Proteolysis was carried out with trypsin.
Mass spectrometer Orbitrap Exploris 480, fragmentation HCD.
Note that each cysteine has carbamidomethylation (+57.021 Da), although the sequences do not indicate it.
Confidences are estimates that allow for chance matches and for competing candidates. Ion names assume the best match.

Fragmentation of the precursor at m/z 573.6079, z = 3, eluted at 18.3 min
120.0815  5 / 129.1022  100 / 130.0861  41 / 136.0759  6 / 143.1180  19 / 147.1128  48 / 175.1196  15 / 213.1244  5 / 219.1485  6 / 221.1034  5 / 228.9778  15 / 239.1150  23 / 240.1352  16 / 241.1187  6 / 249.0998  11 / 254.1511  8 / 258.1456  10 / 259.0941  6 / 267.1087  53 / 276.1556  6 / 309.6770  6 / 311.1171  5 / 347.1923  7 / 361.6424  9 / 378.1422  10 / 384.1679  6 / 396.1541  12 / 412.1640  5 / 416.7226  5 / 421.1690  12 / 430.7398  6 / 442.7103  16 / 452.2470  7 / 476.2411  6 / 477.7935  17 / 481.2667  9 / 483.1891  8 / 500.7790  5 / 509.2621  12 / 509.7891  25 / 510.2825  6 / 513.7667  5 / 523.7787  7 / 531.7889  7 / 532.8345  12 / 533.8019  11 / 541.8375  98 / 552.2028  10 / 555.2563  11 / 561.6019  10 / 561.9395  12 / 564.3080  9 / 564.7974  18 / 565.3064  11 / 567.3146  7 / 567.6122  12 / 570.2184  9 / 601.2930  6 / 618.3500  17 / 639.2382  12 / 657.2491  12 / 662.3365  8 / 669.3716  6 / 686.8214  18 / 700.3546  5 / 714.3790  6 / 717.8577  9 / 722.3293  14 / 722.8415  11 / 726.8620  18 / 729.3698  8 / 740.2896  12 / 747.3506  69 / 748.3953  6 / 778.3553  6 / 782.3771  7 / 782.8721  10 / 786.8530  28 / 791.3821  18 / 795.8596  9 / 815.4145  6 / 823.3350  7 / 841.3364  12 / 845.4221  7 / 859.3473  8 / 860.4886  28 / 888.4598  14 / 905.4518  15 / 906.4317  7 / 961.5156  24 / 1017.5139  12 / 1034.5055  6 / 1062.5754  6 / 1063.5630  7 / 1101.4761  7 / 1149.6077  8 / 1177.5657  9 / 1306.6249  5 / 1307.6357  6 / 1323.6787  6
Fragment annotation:
- y1-H2O, 129.1022
- y1-NH3, 130.0861
- y1, 147.1128
- a2, 239.1150
- b2-H2O, 249.0998
- y2-H2O, 258.1456
- internal EE, 259.0941
- b2, 267.1087
- y2, 276.1556
- y5^2, 309.6770
- y3, 347.1923
- b3-H2O, 378.1422
- b3, 396.1541
- b8-H2O^2, 421.1690
- y7^2, 430.7398
- y4, 476.2411
- y8^2, 481.2667
- b4, 483.1891
- y9^2, 531.7889
- b5-H2O, 552.2028
- parent-H2O^3, 567.6122
- b5, 570.2184
- y5, 618.3500
- b6-H2O, 639.2382
- b6, 657.2491
- y12^2, 662.3365
- b12^2, 686.8214
- y13-H2O^2, 717.8577
- b13^2, 722.3293
- y13^2, 726.8620
- y6-H2O, 729.3698
- b7-H2O, 740.2896
- b14-NH3^2, 778.3553
- y14-H2O^2, 782.3771
- y14-NH3^2, 782.8721
- b14^2, 786.8530
- y14^2, 791.3821
- b8-H2O, 841.3364
- b8, 859.3473
- y7, 860.4886
- y8, 961.5156
- y9, 1062.5754
- b10, 1101.4761
- y10, 1149.6077
- y12-NH3, 1306.6249
- y12-NH3 M+1, 1307.6357
- y12, 1323.6787
Best hit: HEESSSTTLEK[Methyl]EAEK
How sure: 0.85
Monoisotopic mass: 1717.8006 Da; Error: +0.7 ppm; Intensity explained: 53%; Cleavages seen: 13 of 14; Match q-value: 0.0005; Neutral mass: 1717.802 Da; Order not fixed by the main ion series: L9-E10